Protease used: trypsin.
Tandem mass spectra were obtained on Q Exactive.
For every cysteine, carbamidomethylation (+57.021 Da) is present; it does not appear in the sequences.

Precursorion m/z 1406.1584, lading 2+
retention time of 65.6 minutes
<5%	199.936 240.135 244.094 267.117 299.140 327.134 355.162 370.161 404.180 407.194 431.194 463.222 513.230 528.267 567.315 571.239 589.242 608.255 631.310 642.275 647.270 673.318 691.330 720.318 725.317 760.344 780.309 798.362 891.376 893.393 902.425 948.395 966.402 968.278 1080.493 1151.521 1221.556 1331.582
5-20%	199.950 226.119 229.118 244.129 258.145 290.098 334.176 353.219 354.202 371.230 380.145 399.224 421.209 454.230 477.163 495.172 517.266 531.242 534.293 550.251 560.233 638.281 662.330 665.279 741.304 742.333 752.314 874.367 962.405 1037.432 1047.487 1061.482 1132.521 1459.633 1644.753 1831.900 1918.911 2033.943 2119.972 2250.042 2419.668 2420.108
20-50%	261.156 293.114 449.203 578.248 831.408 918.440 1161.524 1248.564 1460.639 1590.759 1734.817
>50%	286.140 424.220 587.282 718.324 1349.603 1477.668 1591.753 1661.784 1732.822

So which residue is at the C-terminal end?
Residue: lysine (K).

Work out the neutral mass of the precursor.
2810.302 Da, the result of (m/z minus 1.00728) times 2.

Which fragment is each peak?
261.156	y2
424.220	y3
587.282	y4
718.324	y5
831.408	y6
918.440	y7
1047.487	y8
1161.524	y9
1248.564	y10
1349.603	y11
1477.668	y12
1590.759	y13
1661.784	y14
1732.822	y15
1831.900	y16
1918.911	y17
2033.943	y18
2250.042	y20
229.118	b2
286.140	b3
399.224	b4
691.330	b6
893.393	b8
1221.556	b12
244.129	y2-NH3
407.194	y3-NH3
1331.582	y11-H2O
1460.639	y12-NH3
1644.753	y14-NH3
673.318	b6-H2O
962.405	b9-H2O
1061.482	b10-H2O
1132.521	b11-H2O
258.145	a3
371.230	a4
244.094	internal NE
290.098	internal SDS
293.114	internal YE
299.140	internal YY-CO
327.134	internal YY
334.176	internal GLY
380.145	internal YES
449.203	internal DGLY
463.222	internal GLYE
495.172	internal YESD
1591.753	y13 iso1

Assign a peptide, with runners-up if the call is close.
IDGLYESDSVAALQTSNESLMYYNK (99%)

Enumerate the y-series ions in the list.
y2, y3, y4, y5, y6, y7, y8, y9, y10, y11, y12, y13, y14, y15, y16, y17, y18 and y20.